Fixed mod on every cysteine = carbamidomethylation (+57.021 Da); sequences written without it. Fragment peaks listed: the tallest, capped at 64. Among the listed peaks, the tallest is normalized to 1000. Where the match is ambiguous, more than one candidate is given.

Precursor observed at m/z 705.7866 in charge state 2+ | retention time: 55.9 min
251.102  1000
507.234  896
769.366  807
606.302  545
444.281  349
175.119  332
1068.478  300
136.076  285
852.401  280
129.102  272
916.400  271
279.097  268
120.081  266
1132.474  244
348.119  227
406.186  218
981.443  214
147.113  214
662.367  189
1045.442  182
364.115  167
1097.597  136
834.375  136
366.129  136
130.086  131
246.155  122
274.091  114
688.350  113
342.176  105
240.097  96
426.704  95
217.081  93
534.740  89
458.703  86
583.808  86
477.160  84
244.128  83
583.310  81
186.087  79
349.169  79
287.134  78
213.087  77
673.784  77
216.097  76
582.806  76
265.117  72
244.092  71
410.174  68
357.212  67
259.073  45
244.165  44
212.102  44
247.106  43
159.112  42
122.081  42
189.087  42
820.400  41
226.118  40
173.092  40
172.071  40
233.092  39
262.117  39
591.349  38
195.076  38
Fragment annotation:
- y1 +R, 175.119
- y2 +A, 246.155
- y3 +C, 406.186
- y4 +T, 507.234
- y5 +V, 606.302
- y6 +Y, 769.366
- y7 +M(ox), 916.400
- y7++, 458.703
- y8 +E, 1045.442
- y9 +S, 1132.474
- b2 +N(deam)Y, 279.097
- b3 +S, 366.129
- y7-CH4SO, 852.401
- y7-CH4SO++, 426.704
- y8-CH4SO, 981.443
- y9-CH4SO, 1068.478
- b3-H2O, 348.119
- b4-H2O, 477.160
- a2, 251.102
- parent-CH4SO++, 673.784
- internal-SE-CO, 189.087
- internal-SE, 217.081
- internal-SEM(ox), 364.115
- internal-M(ox)YV, 410.174
- imm Y, 136.076
Likeliest peptide: N(deam)YSEM(ox)YVTCAR, confident, 99%
PTMs: deamidation on N1 and oxidation on M5 | Molecular formula: C58H87N15O22S2 | Calculated monoisotopic mass: 1409.5592 Da | Mass error: -0.4 ppm | Matched intensity: 65% | Cleavages seen: 9 of 10 | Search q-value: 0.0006 | Protein: Regucalcin (RGN, Q15493) | Protein positions: 254-264 | Neutral mass: 1409.559 Da | Order not shown by the fragments: N1-Y2

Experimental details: Organism of origin: Homo sapiens. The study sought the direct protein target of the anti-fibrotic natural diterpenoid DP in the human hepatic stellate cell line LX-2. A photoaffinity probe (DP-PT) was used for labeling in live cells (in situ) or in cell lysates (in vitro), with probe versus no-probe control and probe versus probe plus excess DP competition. Recorded for this sample: strain: LX-2; material: hepatic stellate cells (live-cell labeling); comparison: 20 µM DP-PT probe versus 20 µM DP-PT probe plus 100 µM DP. The protease used was trypsin. Acquisition: HCD on Q Exactive.